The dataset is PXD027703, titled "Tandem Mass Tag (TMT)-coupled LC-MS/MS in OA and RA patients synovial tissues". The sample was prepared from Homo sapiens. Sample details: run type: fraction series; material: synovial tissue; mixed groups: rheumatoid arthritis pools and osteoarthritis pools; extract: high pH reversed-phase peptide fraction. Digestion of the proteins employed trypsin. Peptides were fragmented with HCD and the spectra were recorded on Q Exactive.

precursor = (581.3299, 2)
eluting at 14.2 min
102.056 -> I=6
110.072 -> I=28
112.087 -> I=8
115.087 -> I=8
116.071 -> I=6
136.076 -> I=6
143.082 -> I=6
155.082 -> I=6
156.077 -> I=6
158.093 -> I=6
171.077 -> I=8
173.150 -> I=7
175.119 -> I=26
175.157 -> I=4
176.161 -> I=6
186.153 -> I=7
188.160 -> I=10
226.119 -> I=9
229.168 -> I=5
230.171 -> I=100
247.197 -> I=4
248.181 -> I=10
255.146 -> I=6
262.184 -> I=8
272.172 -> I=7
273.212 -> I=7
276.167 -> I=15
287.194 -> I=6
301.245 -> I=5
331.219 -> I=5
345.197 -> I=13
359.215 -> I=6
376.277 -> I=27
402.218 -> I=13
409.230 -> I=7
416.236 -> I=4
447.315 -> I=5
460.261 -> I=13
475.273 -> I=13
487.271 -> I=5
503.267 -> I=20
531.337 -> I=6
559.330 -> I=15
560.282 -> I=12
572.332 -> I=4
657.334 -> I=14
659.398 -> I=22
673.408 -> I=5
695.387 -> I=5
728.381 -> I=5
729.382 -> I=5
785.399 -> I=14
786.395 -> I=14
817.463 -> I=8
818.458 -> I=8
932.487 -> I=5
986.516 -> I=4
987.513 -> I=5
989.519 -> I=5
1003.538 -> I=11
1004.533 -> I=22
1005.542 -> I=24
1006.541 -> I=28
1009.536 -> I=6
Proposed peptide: (tmt)-DGTPGEK(tmt)
Posterior probability: 95%
Calculated monoisotopic mass: 1160.6443 Da | Explained intensity: 37% | Backbone bonds with an ion: 5 of 6 | Protein's organism: Homo sapiens | Observed mass: 1160.645 Da
Annotated peaks: {"tag ion": 230.171, "y1": 376.277, "y4": 659.398, "b3": 503.267, "b5": 657.334, "b6": 786.395, "b1": 345.197, "b2": 402.218, "a3": 475.273, "y6": 817.463, "y6(2+)": 409.230, "imm. E": 102.056, "precursor-H2O(2+)": 572.332}